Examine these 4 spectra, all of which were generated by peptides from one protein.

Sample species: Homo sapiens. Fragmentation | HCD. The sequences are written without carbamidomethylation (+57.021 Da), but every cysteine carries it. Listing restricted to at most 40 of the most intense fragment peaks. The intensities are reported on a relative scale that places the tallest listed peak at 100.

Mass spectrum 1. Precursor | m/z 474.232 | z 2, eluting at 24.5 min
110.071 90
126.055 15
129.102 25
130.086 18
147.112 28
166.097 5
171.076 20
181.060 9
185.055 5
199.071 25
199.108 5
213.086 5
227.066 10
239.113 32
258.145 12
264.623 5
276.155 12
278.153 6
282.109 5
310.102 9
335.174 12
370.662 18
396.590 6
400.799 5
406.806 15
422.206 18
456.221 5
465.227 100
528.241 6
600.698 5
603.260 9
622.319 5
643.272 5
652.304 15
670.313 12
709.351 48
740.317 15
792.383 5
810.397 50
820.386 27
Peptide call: HTSSISGMK (prob. 0.99)
Fragment annotation: y1 = 147.11, y2 = 278.15, y3 = 335.17, y4 = 422.21, y6 = 622.32, y7 = 709.35, y8 = 810.40, b2 = 239.11, b7 = 670.31, y1-H2O = 129.10, y1-NH3 = 130.09, y8-H2O = 792.38, b7-H2O = 652.30, p-H2O++ = 465.23, internal ISG = 258.15, imm. H = 110.07

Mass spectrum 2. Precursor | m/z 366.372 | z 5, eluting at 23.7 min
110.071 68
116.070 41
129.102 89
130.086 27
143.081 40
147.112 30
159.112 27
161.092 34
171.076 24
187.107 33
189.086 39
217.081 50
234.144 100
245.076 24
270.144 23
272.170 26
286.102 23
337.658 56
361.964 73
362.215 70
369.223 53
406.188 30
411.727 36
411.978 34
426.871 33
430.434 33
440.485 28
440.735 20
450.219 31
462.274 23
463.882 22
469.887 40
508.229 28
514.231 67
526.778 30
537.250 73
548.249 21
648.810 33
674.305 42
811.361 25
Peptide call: VSTDEEDKIHHSSESK (prob. 0.99)
Fragment annotation: y1 = 147.11, y2 = 234.14, y4 = 450.22, y5 = 537.25, y6 = 674.31, y6++ = 337.66, y7 = 811.36, y7++ = 406.19, y9++ = 526.78, y11++ = 648.81, y13+++ = 514.23, b2 = 187.11, y1-H2O = 129.10, y1-NH3 = 130.09, b3-H2O = 270.14, a2 = 159.11, internal ST-CO = 161.09, internal ST-H2O = 171.08, internal ST = 189.09, internal TD = 217.08, internal DE = 245.08, imm. H = 110.07

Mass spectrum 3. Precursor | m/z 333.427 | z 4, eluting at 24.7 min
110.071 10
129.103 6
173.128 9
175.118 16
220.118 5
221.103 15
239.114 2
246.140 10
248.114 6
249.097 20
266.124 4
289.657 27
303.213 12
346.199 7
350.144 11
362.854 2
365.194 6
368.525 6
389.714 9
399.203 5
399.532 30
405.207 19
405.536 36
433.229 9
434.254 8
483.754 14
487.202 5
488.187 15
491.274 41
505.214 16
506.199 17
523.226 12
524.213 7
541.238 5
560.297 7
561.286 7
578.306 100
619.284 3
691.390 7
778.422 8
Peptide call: VQHTSSISGMKR (prob. 0.99)
Fragment annotation: y1 = 175.12, y2 = 303.21, y3 = 434.25, y4 = 491.27, y4++ = 246.14, y5 = 578.31, y5++ = 289.66, y6 = 691.39, y6++ = 346.20, y7 = 778.42, y7++ = 389.71, y8++ = 433.23, y9++ = 483.75, y10+++ = 368.53, b3 = 365.19, y5-H2O = 560.30, internal HT-H2O = 221.10, internal HT = 239.11, internal QH = 266.12, imm. H = 110.07

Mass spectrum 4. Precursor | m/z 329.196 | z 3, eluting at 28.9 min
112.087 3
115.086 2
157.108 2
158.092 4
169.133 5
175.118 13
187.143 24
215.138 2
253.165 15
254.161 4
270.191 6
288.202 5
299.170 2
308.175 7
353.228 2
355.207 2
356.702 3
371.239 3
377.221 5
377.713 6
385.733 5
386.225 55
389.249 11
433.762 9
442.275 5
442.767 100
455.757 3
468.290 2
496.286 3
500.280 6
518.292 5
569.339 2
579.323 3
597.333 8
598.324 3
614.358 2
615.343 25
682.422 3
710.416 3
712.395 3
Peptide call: TLRPQ(+0.98)TLR (prob. 0.99)
Fragment annotation: y1 = 175.12, y2 = 288.20, y3 = 389.25, y4 = 518.29, y5 = 615.34, y5++ = 308.18, y6++ = 386.23, y7++ = 442.77, b2 = 215.14, b3 = 371.24, b4 = 468.29, b5 = 597.33, b5++ = 299.17, y1-H2O = 157.11, y1-NH3 = 158.09, y2-H2O = 270.19, y4-H2O = 500.28, y6-H2O++ = 377.22, y6-NH3++ = 377.71, y7-H2O++ = 433.76, b3-H2O = 353.23, b5-H2O = 579.32, a2 = 187.14, a5 = 569.34, internal RP = 254.16, internal LRPQ(+0.98) = 496.29, imm. R-NH3 = 112.09

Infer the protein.
Intron Large complex component GCFC2 (GCFC2, P16383).

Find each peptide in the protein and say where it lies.
VSTDEEDKIHHSSESK (95-110), VQHTSSISGMKR (161-172), HTSSISGMK (163-171), TLRPQTLR (192-199).

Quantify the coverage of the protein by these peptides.
36 of its 781 residues (5%).